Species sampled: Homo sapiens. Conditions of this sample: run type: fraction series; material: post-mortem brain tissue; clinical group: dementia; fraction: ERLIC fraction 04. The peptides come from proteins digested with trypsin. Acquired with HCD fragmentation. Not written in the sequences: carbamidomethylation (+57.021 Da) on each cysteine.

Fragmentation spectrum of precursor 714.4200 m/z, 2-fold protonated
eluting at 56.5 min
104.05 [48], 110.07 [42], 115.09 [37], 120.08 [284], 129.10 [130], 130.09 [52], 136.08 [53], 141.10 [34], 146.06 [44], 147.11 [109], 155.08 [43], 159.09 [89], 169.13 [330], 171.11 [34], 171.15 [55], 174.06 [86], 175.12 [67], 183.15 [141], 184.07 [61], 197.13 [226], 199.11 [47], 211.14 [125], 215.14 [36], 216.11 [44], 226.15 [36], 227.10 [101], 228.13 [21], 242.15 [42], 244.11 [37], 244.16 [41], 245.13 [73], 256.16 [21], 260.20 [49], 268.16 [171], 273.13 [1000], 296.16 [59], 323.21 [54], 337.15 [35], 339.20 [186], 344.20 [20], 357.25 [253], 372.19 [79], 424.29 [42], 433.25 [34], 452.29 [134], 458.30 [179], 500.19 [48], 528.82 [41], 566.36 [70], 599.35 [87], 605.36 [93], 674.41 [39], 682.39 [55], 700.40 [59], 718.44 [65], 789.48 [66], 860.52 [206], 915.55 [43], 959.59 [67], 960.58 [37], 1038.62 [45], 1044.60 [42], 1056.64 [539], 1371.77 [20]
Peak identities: {"y(1) +K": 147.11, "y(2) +L": 260.20, "y(3) +P": 357.25, "y(4) +T": 458.30, "y(5) +F": 605.36, "y(6) +L": 718.44, "y(7) +A": 789.48, "y(8) +A": 860.52, "y(9) +V": 959.59, "y(10) +P": 1056.64, "y(10)++": 528.82, "b(1) +[Acetyl]-M": 174.06, "b(2) +V": 273.13, "b(3) +V": 372.19, "y(1)-H2O": 129.10, "y(1)-NH3": 130.09, "a(1)": 146.06, "a(2)": 245.13, "a(3)": 344.20, "int. VP-CO": 169.13, "int. VA": 171.11, "int. PL-CO": 183.15, "int. VP": 197.13, "int. TP": 199.11, "int. PL": 211.14, "int. VAA": 242.15, "int. AAL": 256.16, "int. PVA": 268.16, "int. PVAA": 339.20, "int. PVAAL": 452.29, "int. PVAALF": 599.35, "M immonium": 104.05, "F immonium": 120.08}
Rank 1: [Acetyl]-MVVPVAALFTPLK [99%]
Modified residues: acetylation on the N-terminus
Elemental formula: C69H114N14O16S
Monoisotopic mass: 1426.8258 Da
Backbone bonds with an ion: 12 of 12
Protein match: Protein transport protein Sec23A (SEC23A, Q15436)
Position in protein: 34-46
Protein's organism: Homo sapiens
Residues the ladder does not order: none